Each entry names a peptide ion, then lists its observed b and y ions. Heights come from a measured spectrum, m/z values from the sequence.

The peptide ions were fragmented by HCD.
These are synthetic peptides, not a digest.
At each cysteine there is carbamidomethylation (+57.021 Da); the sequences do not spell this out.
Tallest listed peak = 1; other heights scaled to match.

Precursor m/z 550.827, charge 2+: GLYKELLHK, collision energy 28
147.113 = 0.43 y1+
171.113 = 0.20 b2+
284.172 = 0.46 y2+
334.176 = 0.11 b3+
384.242 = 0.13 y6++
397.256 = 0.14 y3+
462.271 = 0.04 b4+
465.774 = 1.00 y7++
477.774 = 0.30 b8++
510.340 = 0.18 y4+
522.316 = 0.13 y8++
591.314 = 0.16 b5+
639.382 = 0.64 y5+
704.398 = 0.25 b6+
767.477 = 0.62 y6+
817.482 = 0.61 b7+
930.541 = 0.59 y7+
954.541 = 0.51 b8+

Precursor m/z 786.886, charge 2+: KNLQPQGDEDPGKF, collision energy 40
166.086 = 0.02 y1+
243.145 = 0.18 b2+
294.181 = 0.52 y2+
351.203 = 0.29 y3+
356.229 = 0.18 b3+
448.255 = 1.00 y4+
484.288 = 0.15 b4+
563.282 = 0.05 y5+
581.341 = 0.04 b5+
692.325 = 0.03 y6+
709.399 = 0.04 b6+
766.421 = 0.02 b7+
864.373 = 0.06 y8+
881.448 = 0.02 b8+
992.432 = 0.01 y9+
1010.490 = 0.02 b9+
1089.485 = 0.12 y10+
1125.517 = 0.09 b10+

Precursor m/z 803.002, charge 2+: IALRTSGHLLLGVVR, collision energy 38
175.119 = 1.00 y1+
185.128 = 0.46 b2+
274.187 = 0.11 y2+
298.213 = 0.11 b3+
418.741 = 0.90 b8++
430.277 = 0.29 y4+
454.314 = 0.14 b4+
475.283 = 0.81 b9++
531.825 = 0.41 b10++
543.361 = 0.17 y5+
588.367 = 0.11 b11++
616.877 = 0.42 b12++
656.445 = 0.22 y6+
699.415 = 0.11 b7+
769.529 = 0.14 y7+
836.474 = 0.24 b8+
906.588 = 0.16 y8+
949.558 = 0.14 b9+
963.610 = 0.26 y9+
1050.642 = 0.42 y10+
1062.642 = 0.10 b10+
1151.690 = 0.58 y11+
1232.747 = 0.10 b12+
1430.884 = 0.08 b14+

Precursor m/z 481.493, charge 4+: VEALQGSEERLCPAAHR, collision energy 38
156.593 = 0.01 y2++
175.119 = 0.50 y1+
229.118 = 0.58 b2+
276.156 = 0.08 y5++
300.155 = 0.25 b3+
312.178 = 0.10 y2+
356.171 = 0.01 y6++
383.215 = 0.22 y3+
413.239 = 0.04 b4+
454.252 = 0.16 y4+
490.764 = 0.13 y8++
551.305 = 0.57 y5+
555.285 = 0.30 y9++
619.807 = 0.12 y10++
663.323 = 0.17 y11++
691.833 = 1.00 y12++
711.336 = 0.16 y6+
755.863 = 0.44 y13++
812.405 = 0.07 y14++
824.420 = 0.11 y7+
847.923 = 0.01 y15++

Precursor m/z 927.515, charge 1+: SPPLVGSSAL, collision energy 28
132.102 = 0.01 y1+
185.092 = 0.39 b2+
203.139 = 0.02 y2+
282.145 = 0.53 b3+
290.171 = 0.01 y3+
395.229 = 1.00 b4+
434.225 = 0.03 y5+
494.297 = 0.94 b5+
533.293 = 0.29 y6+
551.319 = 0.34 b6+
638.351 = 0.18 b7+
646.377 = 0.01 y7+
725.383 = 0.16 b8+
743.430 = 0.24 y8+
796.420 = 0.19 b9+
840.483 = 0.42 y9+

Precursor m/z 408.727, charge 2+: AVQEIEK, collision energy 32
147.113 = 1.00 y1+
171.113 = 0.88 b2+
276.155 = 0.55 y2+
389.239 = 0.41 y3+
518.282 = 0.41 y4+
646.341 = 0.90 y5+
745.409 = 0.10 y6+

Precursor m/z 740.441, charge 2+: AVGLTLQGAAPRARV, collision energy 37
118.086 = 0.01 y1+
171.113 = 0.08 b2+
228.134 = 0.19 b3+
274.187 = 0.01 y2+
341.218 = 0.03 b4+
345.224 = 0.02 y3+
399.241 = 0.01 y8++
442.266 = 0.04 b5+
463.270 = 0.02 y9++
501.326 = 0.01 y4+
519.812 = 0.03 y10++
555.350 = 0.01 b6+
570.336 = 0.04 y11++
598.378 = 0.03 y5+
626.878 = 0.02 y12++
655.389 = 0.07 y13++
669.415 = 0.02 y6+
681.902 = 0.04 b14++
683.409 = 0.01 b7+
704.923 = 0.02 y14++
740.430 = 1.00 b8+
740.453 = 1.00 y7+
797.474 = 0.06 y8+
811.467 = 0.01 b9+
882.504 = 0.01 b10+
925.533 = 0.05 y9+
979.557 = 0.01 b11+
1038.617 = 0.04 y10+
1135.658 = 0.01 b12+
1139.664 = 0.04 y11+
1206.695 = 0.01 b13+
1309.770 = 0.01 y13+

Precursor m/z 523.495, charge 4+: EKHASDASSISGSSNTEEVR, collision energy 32
175.119 = 0.33 y1+
258.145 = 0.04 b2+
274.187 = 0.48 y2+
317.164 = 0.12 y5++
334.654 = 0.02 b6++
370.172 = 0.08 b7++
374.185 = 0.03 y6++
395.204 = 0.02 b3+
403.230 = 0.70 y3+
413.688 = 0.11 b8++
457.204 = 0.40 b9++
461.217 = 0.03 y8++
466.241 = 0.07 b4+
513.746 = 0.16 b10++
532.273 = 1.00 y4+
553.273 = 0.03 b5+
557.262 = 0.14 b11++
585.773 = 0.11 b12++
629.289 = 0.11 b13++
633.320 = 0.82 y5+
668.300 = 0.07 b6+
729.826 = 0.02 b15++
739.337 = 0.11 b7+
747.363 = 0.46 y6+
780.350 = 0.03 b16++
826.369 = 0.12 b8+
834.395 = 0.23 y7+
913.401 = 0.33 b9+
921.427 = 0.03 y8+
978.449 = 0.08 y9+
1026.485 = 0.08 b10+
1065.481 = 0.07 y10+
1113.517 = 0.02 b11+

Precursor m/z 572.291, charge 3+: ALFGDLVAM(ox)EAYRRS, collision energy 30
106.050 = 0.01 y1+
185.128 = 0.20 b2+
262.151 = 0.01 y2+
326.680 = 0.01 y5++
332.197 = 0.02 b3+
464.719 = 0.01 y7++
500.237 = 0.07 y8++
549.772 = 0.11 y9++
606.314 = 0.16 y10++
617.329 = 0.01 b6+
652.353 = 0.01 y5+
663.827 = 0.14 y11++
692.338 = 0.62 y12++
716.398 = 0.01 b7+
765.872 = 1.00 y13++
822.414 = 0.02 y14++

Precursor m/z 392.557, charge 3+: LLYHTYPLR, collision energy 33
175.119 = 0.28 y1+
193.132 = 0.04 y3++
227.175 = 0.08 b2+
288.203 = 0.05 y2+
385.256 = 0.36 y3+
393.716 = 0.59 y6++
396.208 = 0.06 b6++
475.248 = 0.13 y7++
531.790 = 0.05 y8++
548.319 = 0.39 y4+
649.367 = 1.00 y5+
786.426 = 0.23 y6+
949.489 = 0.03 y7+

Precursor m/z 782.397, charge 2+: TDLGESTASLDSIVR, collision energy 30
175.119 = 0.11 y1+
217.082 = 0.41 b2+
274.187 = 0.06 y2+
330.166 = 0.13 b3+
387.187 = 0.14 b4+
387.271 = 0.03 y3+
474.303 = 0.24 y4+
516.230 = 0.14 b5+
589.330 = 0.19 y5+
603.262 = 0.04 b6+
674.359 = 0.05 y13++
702.414 = 0.19 y6+
704.310 = 0.02 b7+
775.347 = 0.01 b8+
789.446 = 0.63 y7+
860.484 = 0.60 y8+
961.531 = 0.51 y9+
1048.563 = 1.00 y10+
1177.606 = 0.22 y11+
1234.627 = 0.67 y12+
1347.711 = 0.08 y13+

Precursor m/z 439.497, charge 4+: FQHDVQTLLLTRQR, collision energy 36
175.119 = 0.29 y1+
207.100 = 0.05 b3++
264.614 = 0.22 b4++
276.134 = 0.08 b2+
280.667 = 0.07 y4++
303.178 = 0.11 y2+
314.148 = 0.04 b5++
337.209 = 0.36 y5++
393.751 = 0.88 y6++
413.193 = 0.21 b3+
450.293 = 0.61 y7++
459.279 = 0.02 y3+
493.951 = 0.05 y12+++
500.817 = 1.00 y8++
528.220 = 0.62 b4+
560.326 = 0.08 y4+
564.846 = 0.30 y9++
614.380 = 0.15 y10++
627.289 = 0.23 b5+
671.894 = 0.16 y11++
673.410 = 0.09 y5+
755.347 = 0.04 b6+
786.494 = 0.06 y6+
899.578 = 0.01 y7+

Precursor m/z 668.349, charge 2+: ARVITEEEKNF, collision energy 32
166.086 = 0.09 y1+
228.146 = 0.07 b2+
280.129 = 0.28 y2+
327.214 = 0.05 b3+
335.698 = 0.01 b6++
400.219 = 0.02 b7++
408.224 = 0.17 y3+
440.298 = 0.25 b4+
464.740 = 0.01 b8++
528.788 = 0.11 b9++
537.267 = 0.06 y4+
541.346 = 0.13 b5+
585.809 = 0.89 b10++
666.309 = 0.02 y5+
670.388 = 0.36 b6+
795.352 = 0.01 y6+
799.431 = 0.60 b7+
896.400 = 0.02 y7+
928.473 = 1.00 b8+
1009.484 = 0.01 y8+
1056.568 = 0.57 b9+
1108.552 = 0.01 y9+
1170.611 = 0.01 b10+

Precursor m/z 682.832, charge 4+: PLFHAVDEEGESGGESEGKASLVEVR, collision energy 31
175.119 = 0.16 y1+
211.144 = 0.13 b2+
248.139 = 0.05 b4++
274.187 = 0.31 y2+
283.658 = 0.10 b5++
333.192 = 0.04 b6++
358.213 = 0.04 b3+
390.706 = 0.37 b7++
403.230 = 0.17 y3+
455.227 = 0.25 b8++
479.788 = 0.07 y9++
495.271 = 0.12 b4+
502.298 = 0.16 y4+
519.748 = 0.22 b9++
544.309 = 0.06 y10++
548.259 = 0.20 b10++
566.309 = 0.27 b5+
587.825 = 0.28 y11++
612.780 = 0.07 b11++
615.382 = 0.10 y5+
652.346 = 0.10 y12++
656.296 = 0.02 b12++
665.377 = 0.23 b6+
680.857 = 0.31 y13++
702.414 = 0.24 y6+
709.368 = 0.66 y14++
752.884 = 1.00 y15++
773.452 = 0.42 y7+
780.404 = 0.22 b7+
791.038 = 0.03 y23+++
817.405 = 0.16 y16++
845.916 = 0.50 y17++
909.446 = 0.25 b8+
910.437 = 0.22 y18++
958.568 = 0.22 y9+
974.958 = 0.05 y19++
1032.472 = 0.06 y20++
1038.489 = 0.12 b9+
1087.611 = 0.07 y10+
1095.510 = 0.16 b10+
1117.525 = 0.03 y22++
1174.643 = 0.10 y11+
1224.553 = 0.06 b11+